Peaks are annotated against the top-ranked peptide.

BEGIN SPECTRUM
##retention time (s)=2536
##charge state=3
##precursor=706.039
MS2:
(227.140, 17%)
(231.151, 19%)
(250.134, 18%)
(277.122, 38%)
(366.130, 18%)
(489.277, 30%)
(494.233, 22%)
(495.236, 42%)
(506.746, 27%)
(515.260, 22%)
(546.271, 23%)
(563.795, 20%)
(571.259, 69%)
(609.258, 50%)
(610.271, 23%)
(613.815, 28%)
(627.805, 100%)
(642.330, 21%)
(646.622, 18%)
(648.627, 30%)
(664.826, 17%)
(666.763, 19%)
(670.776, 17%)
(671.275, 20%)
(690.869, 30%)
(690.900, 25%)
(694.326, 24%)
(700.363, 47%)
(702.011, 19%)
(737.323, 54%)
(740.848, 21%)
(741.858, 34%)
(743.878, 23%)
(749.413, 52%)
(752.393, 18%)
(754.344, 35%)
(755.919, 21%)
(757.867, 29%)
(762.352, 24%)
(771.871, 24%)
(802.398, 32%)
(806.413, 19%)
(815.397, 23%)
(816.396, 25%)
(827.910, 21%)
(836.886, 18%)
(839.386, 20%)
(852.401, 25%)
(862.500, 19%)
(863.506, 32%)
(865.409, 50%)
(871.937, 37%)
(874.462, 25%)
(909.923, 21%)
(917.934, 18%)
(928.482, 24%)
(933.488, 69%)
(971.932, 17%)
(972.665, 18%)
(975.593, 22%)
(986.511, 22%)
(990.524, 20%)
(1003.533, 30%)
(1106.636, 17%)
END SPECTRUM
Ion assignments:
749.413  y6
862.500  y7 +I
975.593  y8 +L
933.488  y15²⁺
494.233  b4
609.258  b5 +D
737.323  b6 +Q
865.409  b7 +K
506.746  b8²⁺ +F
571.259  b9²⁺ +E
627.805  b10²⁺ +L
741.858  b12²⁺ +ID
815.397  b13²⁺ +F
871.937  b14²⁺ +L
928.482  b15²⁺ +I
700.363  precursor-NH3³⁺
Rank 1: HLNEDQKFELIDFLINK [0.99]
Formula: C97H150N24O29 | Theoretical neutral mass: 2115.1001 Da | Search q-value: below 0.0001 | Measured neutral mass: 2115.095 Da | Residues whose order the peaks leave open: H1-L2, N3-E4, N16-K17

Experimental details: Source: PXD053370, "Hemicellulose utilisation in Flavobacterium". Origin (species): Flavobacterium sp. F52. The peptides come from proteins digested with trypsin. These spectra were measured on Orbitrap Fusion.